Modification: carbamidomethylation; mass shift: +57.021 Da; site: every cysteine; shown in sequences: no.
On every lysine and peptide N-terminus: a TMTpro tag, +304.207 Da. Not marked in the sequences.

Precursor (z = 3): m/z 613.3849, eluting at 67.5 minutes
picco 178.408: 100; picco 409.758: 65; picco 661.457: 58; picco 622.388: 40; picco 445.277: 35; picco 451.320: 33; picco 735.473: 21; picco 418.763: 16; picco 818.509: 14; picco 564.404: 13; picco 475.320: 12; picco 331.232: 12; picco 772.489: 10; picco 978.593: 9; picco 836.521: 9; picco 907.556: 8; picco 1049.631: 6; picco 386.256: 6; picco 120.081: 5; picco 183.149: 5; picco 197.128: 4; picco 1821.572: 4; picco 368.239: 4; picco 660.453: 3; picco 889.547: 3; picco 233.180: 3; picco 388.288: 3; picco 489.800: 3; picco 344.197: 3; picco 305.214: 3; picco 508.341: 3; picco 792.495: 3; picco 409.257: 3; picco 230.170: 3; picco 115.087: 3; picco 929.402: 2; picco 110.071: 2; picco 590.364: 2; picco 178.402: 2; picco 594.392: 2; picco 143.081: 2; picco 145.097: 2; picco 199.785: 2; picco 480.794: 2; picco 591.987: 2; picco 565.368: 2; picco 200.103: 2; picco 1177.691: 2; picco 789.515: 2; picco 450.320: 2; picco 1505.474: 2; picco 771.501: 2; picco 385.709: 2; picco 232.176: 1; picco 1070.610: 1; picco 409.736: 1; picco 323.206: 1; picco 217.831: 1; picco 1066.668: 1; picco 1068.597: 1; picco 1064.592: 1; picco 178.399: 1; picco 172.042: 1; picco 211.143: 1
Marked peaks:
* 451.320 = y1+
* 564.404 = y2+
* 661.457 = y3+
* 331.232 = y3++
* 789.515 = y4+
* 475.320 = b2+
* 622.388 = b3+
* 735.473 = b4+
* 836.521 = b5+
* 907.556 = b6+
* 978.593 = b7+
* 1049.631 = b8+
* 1177.691 = b9+
* 771.501 = y4-H2O+
* 772.489 = y4-NH3+
* 818.509 = b5-H2O+
* 889.547 = b6-H2O+
* 594.392 = a3+
* 115.087 = internal AA-CO
* 143.081 = internal AA
* 183.149 = internal PL-CO
* 200.103 = internal AQ
* 211.143 = internal PL
* 120.081 = immonium F
* 305.214 = tag ion
First choice: GLFLTAAAQPLK (confidence 0.99)
Chemical formula: C74[13C]14H146N16[15N]4O21
Intensity explained: 48%
Backbone bonds with an ion: 10 of 11
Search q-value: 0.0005
Peptide ends: one end was not made by the enzyme
Residues the ladder does not order: G1-L2

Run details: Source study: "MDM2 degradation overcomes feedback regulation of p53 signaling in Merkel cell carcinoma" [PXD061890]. This sample is of Homo sapiens origin. The proteins underwent trypsin digestion. Data were collected with HCD fragmentation on Orbitrap Fusion Lumos.